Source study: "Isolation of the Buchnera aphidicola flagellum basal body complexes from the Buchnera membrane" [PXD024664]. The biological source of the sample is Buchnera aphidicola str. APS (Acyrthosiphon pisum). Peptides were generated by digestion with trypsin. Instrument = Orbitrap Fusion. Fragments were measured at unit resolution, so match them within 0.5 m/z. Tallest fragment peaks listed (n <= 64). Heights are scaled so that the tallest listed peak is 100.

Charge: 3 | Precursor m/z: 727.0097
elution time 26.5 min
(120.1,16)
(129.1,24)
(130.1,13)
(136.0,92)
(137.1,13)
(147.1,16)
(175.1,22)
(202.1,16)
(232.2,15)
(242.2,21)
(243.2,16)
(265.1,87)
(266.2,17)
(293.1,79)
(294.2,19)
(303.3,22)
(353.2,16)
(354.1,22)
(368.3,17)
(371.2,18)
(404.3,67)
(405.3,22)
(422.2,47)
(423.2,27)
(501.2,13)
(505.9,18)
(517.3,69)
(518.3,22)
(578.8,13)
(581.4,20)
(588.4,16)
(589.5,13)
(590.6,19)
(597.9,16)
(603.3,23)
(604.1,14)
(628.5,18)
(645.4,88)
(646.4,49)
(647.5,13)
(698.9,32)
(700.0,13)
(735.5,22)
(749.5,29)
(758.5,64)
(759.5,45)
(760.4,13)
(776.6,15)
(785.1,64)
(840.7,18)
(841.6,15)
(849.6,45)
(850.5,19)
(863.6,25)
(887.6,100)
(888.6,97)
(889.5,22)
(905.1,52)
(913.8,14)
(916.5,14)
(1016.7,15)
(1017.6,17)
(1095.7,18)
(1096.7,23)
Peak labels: 175.1 y1+; 916.5 y7+; 597.9 y9++; 698.9 y11++; 749.5 y12++; 785.1 y13++; 849.6 y14++; 913.8 y15++; 354.1 b3+; 136.0 immonium Y
Best candidate: [Gln->pyro-Glu]-QEIQEATSDYDKEKLNER, very high, 99%
Molecular formula: C91H143N25O37
Calculated mass: 2178.0077 Da
Error: -0.2 ppm
Intensity explained: 18%
Cleavages seen: 8 of 17